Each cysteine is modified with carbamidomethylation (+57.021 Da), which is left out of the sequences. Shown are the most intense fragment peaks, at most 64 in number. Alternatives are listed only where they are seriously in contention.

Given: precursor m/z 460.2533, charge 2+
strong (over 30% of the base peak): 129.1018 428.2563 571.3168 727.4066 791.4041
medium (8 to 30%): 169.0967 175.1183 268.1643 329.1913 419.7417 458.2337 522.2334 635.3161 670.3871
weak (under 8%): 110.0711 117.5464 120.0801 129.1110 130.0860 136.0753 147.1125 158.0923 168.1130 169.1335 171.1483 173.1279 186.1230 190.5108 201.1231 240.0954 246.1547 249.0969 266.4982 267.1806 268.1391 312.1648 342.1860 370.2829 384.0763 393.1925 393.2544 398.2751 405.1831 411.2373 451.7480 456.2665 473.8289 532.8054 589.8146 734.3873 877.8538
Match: KGVLEM[Oxidation]AR
Confidence: 0.99
PTMs: oxidation on M6
Theoretical neutral mass: 918.4957 Da
Precursor error: -4.0 ppm
Explained intensity: 66%
Bonds covered: 7 of 7
Order not shown by the fragments: none
Assignments:
175.1183 → y(1)
246.1547 → y(2)
393.1925 → y(3)
522.2334 → y(4)
635.3161 → y(5)
734.3873 → y(6)
791.4041 → y(7)
186.1230 → b(2)
398.2751 → b(4)
158.0923 → y(1)-NH3
329.1913 → y(3)-CH4SO
458.2337 → y(4)-CH4SO
571.3168 → y(5)-CH4SO
670.3871 → y(6)-CH4SO
727.4066 → y(7)-CH4SO
168.1130 → b(2)-H2O
169.0967 → b(2)-NH3
267.1806 → b(3)-H2O
268.1643 → b(3)-NH3
370.2829 → a(4)
428.2563 → prec-CH4SO^2

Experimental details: The biological material was derived from Homo sapiens. Fragmentation | HCD.